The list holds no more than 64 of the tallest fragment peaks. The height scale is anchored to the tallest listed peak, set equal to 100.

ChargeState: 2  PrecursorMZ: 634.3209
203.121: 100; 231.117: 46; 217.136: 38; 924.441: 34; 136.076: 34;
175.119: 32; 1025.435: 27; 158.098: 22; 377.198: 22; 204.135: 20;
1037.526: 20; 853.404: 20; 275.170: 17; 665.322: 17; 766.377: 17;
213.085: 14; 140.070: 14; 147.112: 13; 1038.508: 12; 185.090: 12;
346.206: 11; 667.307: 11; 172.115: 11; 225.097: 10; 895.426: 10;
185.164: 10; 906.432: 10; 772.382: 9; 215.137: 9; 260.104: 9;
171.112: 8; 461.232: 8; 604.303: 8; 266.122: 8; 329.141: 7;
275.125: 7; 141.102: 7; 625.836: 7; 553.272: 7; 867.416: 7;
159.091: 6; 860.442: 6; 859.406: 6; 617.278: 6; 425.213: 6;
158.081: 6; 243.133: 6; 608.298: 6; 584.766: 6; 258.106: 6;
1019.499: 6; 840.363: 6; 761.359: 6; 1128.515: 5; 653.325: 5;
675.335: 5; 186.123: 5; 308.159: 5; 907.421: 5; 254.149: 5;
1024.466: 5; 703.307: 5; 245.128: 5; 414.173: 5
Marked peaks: y1 = 147.11 | y2 = 204.14 | y3 = 275.17 | y4 = 346.21 | y5 = 461.23 | y6 = 608.30 | y7 = 665.32 | y8 = 766.38 | y9 = 867.42 | y10 = 924.44 | y11 = 1037.53 | b2 = 231.12 | y2-H2O = 186.12 | y9-H2O++ = 425.21 | y10-H2O = 906.43 | y10-NH3 = 907.42 | y11-H2O = 1019.50 | a2 = 203.12 | internal IG = 171.11 | internal DAA = 258.11
Possible peptides:
#1 MVIGTTGFDAAGK, probability 0.99
Elemental formula: C55H90N14O18S
Theoretical neutral mass: 1266.6278 Da
Cleavages seen: 11 of 12
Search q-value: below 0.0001
Protein match: 4-hydroxy-tetrahydrodipicolinate reductase (dapB, Q1LJ29)
Protein positions: 93-105
Measured neutral mass: 1266.627 Da
Order not shown by the fragments: M1-V2

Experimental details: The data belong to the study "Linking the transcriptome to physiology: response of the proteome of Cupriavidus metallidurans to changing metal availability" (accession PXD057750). The origin of the sample is Cupriavidus metallidurans CH34. Sample conditions: medium: Tris-buffered mineral salt medium with sodium gluconate. The proteins were cleaved with trypsin. MS instrument: Orbitrap Exploris 480 | fragmentation: HCD.